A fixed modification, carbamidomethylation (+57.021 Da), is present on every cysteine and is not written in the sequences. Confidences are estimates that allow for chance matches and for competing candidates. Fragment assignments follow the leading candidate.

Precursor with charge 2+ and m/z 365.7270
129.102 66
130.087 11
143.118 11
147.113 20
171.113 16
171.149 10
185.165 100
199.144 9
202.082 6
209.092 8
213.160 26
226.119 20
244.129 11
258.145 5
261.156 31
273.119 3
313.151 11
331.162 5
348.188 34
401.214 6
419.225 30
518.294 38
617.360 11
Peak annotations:
mz,ion
129.102,y1-H2O
130.087,y1-NH3
143.118,int VA-CO
147.113,y1
171.113,int VA
171.149,int VV-CO
185.165,a2
199.144,int VV
202.082,int SN
213.160,b2
244.129,y2-NH3
258.145,int VAS
261.156,y2
273.119,int ASN
331.162,y3-NH3
348.188,y3
401.214,y4-H2O
419.225,y4
518.294,y5
617.360,y6
Call: IVVASNK
Chance of being right: 0.99
Modified residues: none | Error: +1.3 ppm | Intensity explained: 92% | Neutral mass: 729.439 Da | Cleavage: one end was not made by the enzyme

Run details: Sample species: Rattus norvegicus. Experimental condition: method: nanoLC-MS/MS, data-dependent acquisition, label-free. Proteolysis was carried out with trypsin.